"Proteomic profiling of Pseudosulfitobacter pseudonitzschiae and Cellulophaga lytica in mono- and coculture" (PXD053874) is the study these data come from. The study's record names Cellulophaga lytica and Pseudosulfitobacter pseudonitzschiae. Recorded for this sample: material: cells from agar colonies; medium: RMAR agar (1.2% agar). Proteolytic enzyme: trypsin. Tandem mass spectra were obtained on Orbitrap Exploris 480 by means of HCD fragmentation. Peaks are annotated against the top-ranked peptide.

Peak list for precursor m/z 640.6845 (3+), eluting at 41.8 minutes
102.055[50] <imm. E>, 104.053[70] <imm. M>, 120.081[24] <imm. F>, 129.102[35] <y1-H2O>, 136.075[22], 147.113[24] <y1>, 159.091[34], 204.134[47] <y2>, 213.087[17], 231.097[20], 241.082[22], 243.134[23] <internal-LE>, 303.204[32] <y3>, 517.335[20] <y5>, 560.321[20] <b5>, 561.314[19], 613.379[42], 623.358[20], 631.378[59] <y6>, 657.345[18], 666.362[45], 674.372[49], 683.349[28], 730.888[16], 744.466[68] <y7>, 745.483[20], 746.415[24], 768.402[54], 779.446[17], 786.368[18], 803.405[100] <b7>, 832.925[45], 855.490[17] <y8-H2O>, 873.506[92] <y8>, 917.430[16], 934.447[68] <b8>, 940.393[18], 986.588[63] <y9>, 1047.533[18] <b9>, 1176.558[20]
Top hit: KNGFINEMLEINTLVGK - near certain, 99%
Calculated mass: 1919.0186 Da | Precursor error: +6.8 ppm | Matched intensity: 59% | Neutral mass: 1919.032 Da | Order not shown by the fragments: K1-I5, N6-E7, T13-L14